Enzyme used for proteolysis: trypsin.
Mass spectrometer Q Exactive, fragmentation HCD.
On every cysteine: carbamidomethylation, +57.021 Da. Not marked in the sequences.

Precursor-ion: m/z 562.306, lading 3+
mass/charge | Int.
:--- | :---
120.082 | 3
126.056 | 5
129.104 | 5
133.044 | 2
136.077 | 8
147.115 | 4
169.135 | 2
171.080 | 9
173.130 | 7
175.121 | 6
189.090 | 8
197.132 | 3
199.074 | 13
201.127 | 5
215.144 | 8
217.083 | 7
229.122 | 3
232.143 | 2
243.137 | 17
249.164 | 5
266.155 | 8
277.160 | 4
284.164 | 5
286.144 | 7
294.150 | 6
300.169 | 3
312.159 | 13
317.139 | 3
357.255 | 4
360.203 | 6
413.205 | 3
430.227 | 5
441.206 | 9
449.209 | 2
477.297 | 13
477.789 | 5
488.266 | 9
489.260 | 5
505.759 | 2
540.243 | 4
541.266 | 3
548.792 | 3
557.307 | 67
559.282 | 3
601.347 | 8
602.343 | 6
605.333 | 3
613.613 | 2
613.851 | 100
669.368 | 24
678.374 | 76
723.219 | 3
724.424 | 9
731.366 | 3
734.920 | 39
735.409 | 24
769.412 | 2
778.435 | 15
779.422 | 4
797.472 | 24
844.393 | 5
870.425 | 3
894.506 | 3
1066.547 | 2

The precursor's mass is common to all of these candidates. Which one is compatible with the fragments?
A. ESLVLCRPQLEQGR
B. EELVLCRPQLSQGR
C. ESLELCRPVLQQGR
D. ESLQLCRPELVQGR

The answer is C. The b and y ion matches total 7 for A, 4 for B, 12 for C and 7 for D.

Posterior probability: 0.99
Explained peaks:
m/z 133.044: C(cam) immonium
m/z 169.135: int. PV-CO
m/z 173.130: int. SL-CO
m/z 175.121: y1+
m/z 189.090: a2+
m/z 197.132: int. PV
m/z 199.074: b2-H2O+
m/z 201.127: int. SL
m/z 215.144: int. LE-CO
m/z 217.083: b2+
m/z 232.143: y2+
m/z 243.137: int. LE
m/z 312.159: b3-H2O+
m/z 360.203: y3+
m/z 430.227: int. LCR
m/z 441.206: b4-H2O+
m/z 477.297: y8++
m/z 488.266: y4+
m/z 548.792: y9-NH3++
m/z 557.307: y9++
m/z 601.347: y5+
m/z 605.333: y10-NH3++
m/z 613.851: y10++
m/z 669.368: y11-H2O++
m/z 678.374: y11++
m/z 734.920: y12++
m/z 778.435: y13++
m/z 797.472: y7+
m/z 870.425: b7-H2O+
m/z 1066.547: b9-H2O+